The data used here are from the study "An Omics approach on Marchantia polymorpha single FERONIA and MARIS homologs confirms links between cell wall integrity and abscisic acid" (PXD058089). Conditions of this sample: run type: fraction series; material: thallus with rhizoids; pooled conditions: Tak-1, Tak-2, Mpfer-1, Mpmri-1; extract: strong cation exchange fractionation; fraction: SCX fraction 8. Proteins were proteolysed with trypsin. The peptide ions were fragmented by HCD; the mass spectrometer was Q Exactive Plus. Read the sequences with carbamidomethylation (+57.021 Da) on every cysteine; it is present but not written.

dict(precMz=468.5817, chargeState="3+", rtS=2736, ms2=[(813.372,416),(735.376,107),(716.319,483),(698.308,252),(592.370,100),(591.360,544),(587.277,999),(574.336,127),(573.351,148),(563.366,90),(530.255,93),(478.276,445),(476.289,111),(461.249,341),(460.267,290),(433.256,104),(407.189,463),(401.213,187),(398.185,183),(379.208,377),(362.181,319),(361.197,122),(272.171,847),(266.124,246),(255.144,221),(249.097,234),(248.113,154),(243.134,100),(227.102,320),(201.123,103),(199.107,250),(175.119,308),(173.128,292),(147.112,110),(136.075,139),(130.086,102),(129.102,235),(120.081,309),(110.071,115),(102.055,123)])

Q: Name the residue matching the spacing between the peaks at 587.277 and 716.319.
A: The step is 129.042; glutamate (E) has residue mass 129.043 and matches it.

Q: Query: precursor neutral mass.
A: 1402.723 Da, i.e. (m/z − 1.00728) × 3.

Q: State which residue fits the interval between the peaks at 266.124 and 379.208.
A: The step is 113.084; leucine or isoleucine (L/I) has residue mass 113.084 and matches it.

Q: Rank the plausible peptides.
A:
  QHIVLPEGEEPR | 0.99

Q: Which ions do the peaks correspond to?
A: Imm-E = 102.055 | Imm-H = 110.071 | y1 = 175.119 | int. PE-CO = 199.107 | int. PE = 227.102 | b2-H2O = 248.113 | b2-NH3 = 249.097 | y2-NH3 = 255.144 | b2 = 266.124 | y2 = 272.171 | b3-H2O = 361.197 | b3-NH3 = 362.181 | b3 = 379.208 | y7-H2O++ = 398.185 | y3 = 401.213 | y7++ = 407.189 | b4-H2O = 460.267 | b4-NH3 = 461.249 | b4 = 478.276 | y4 = 530.255 | a5 = 563.366 | b5-H2O = 573.351 | b5-NH3 = 574.336 | y5 = 587.277 | b5 = 591.360 | y6-H2O = 698.308 | y6 = 716.319 | y7 = 813.372

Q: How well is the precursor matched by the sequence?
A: +2.0 ppm, based on a calculated m/z of 468.5808.

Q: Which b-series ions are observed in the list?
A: b2, b3, b4 and b5.

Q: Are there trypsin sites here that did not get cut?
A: Zero.